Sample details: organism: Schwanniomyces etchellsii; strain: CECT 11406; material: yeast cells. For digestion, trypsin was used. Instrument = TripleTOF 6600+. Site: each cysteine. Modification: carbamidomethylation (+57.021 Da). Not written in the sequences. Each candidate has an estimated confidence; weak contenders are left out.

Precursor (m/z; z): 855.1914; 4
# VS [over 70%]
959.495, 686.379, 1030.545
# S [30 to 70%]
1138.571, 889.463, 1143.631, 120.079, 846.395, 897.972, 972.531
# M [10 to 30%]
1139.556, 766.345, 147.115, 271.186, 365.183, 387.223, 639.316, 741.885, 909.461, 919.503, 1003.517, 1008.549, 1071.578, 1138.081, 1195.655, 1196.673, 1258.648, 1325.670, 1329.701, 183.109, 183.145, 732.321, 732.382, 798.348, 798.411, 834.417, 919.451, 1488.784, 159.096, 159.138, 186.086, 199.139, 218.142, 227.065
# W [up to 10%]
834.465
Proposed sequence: AKNYKNSIYIGSAALAEFFADIALCPLEATR, probability 90%
Calculated mass: 3416.7439 Da | Precursor mass error: -2.2 ppm | Backbone bonds with an ion: 9 of 30 | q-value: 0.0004 | Residues the ladder does not order: A1-I8, Y9-I10, G11-E17, L24-C25, P26-R31
Ion assignments:
120.08	immonium F
686.38	y6
732.38	b14-H2O 2+
889.46	b17-NH3 2+
897.97	b17 2+
919.50	b8
959.50	y8
1030.55	y9
1138.08	b21 2+
1143.63	y10
1195.66	b10
1258.65	y11
1329.70	y12